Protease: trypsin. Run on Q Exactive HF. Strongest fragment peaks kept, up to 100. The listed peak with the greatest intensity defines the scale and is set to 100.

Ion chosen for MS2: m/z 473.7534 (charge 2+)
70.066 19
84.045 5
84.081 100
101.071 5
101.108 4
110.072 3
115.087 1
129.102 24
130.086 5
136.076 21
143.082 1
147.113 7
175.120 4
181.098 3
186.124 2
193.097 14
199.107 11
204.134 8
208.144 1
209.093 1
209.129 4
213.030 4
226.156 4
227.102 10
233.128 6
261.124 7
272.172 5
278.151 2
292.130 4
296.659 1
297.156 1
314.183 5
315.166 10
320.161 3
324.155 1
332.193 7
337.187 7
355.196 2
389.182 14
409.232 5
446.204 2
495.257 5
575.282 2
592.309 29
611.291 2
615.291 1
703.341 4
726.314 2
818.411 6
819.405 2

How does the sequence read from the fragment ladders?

The precursor's neutral mass is 945.492 Da, given m/z 473.7534 and charge 2+.

Start at 19.018 (water plus a proton) and follow the y series from the C-terminus:
y1 147.113: +128.095 = K
y2 204.134: +57.021 = G
y3 332.193: +128.059 = Q
y4 495.257: +163.064 = Y
y5 592.309: +97.052 = P
y7 818.411: +226.102 = tentatively E + P, order unknown
What is left from the last y ion to MH+: 128.09 = K

b ladder, read from the N-terminal end, beginning with a proton (1.007):
b2 226.156: +225.149 = tentatively K + P, order unknown
b3 355.196: +129.040 = E

Between the cleavages of b 226.156 and y 818.411, by the precursor mass: 97.06 = P

Peptide match KPEPYQGK; calc. mass 945.492 Da.

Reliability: near certain, 99%
Fragment annotation: {"immonium P": 70.066, "immonium E-H2O": 84.045, "immonium K-NH3": 84.081, "immonium Q": 101.071, "a1": 101.108, "y1-H2O": 129.102, "y1-NH3": 130.086, "immonium Y": 136.076, "y1": 147.113, "y2-H2O": 186.124, "y2": 204.134, "b2-H2O": 208.144, "b2-NH3": 209.129, "b2": 226.156, "y5 2+": 296.659, "y3-H2O": 314.183, "y3-NH3": 315.166, "internal-PEP": 324.155, "y3": 332.193, "b3-H2O": 337.187, "b3": 355.196, "internal-PYQ": 389.182, "internal-PYQG": 446.204, "y4": 495.257, "y5-NH3": 575.282, "y5": 592.309, "y6-H2O": 703.341, "y7": 818.411}